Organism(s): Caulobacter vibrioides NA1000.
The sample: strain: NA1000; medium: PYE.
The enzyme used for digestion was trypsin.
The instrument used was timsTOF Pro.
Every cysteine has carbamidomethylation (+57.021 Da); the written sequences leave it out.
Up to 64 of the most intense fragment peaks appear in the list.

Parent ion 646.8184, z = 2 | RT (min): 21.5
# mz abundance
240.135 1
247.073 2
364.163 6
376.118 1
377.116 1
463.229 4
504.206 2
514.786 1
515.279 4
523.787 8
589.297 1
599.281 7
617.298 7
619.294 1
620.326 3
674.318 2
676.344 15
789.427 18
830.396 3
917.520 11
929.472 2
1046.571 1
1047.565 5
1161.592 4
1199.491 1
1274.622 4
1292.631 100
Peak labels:
1292.631 precursor
789.427 y(8)
676.344 y(7)
917.520 y(9)
523.787 y(10)^2+
617.298 b(5)
599.281 b(5)-H2O
364.163 y(3)
463.229 y(4)
515.279 y(10)-NH3^2+
1161.592 y(11)
830.396 b(8)
674.318 b(6)
929.472 b(9)
504.206 b(4)
247.073 b(2)
376.118 b(3)
589.297 a(5)
1046.571 y(10)
514.786 y(10)-H2O^2+
Candidate peptides:
  MDEKLGGVVGCK	very high
Modified residues: only the fixed ones; Elemental formula: C53H93N15O18S2; Monoisotopic mass: 1291.6264 Da; Mass error: -3.2 ppm; Explained intensity: 93%; Backbone bonds with an ion: 8 of 11; Protein: SH3 domain protein (CCNA_03169, A0A0H3CAX6); Position in protein: 36-47; Organism: Caulobacter vibrioides; Precursor neutral mass: 1291.622 Da; Residues the ladder does not order: G7-V8, G10-K12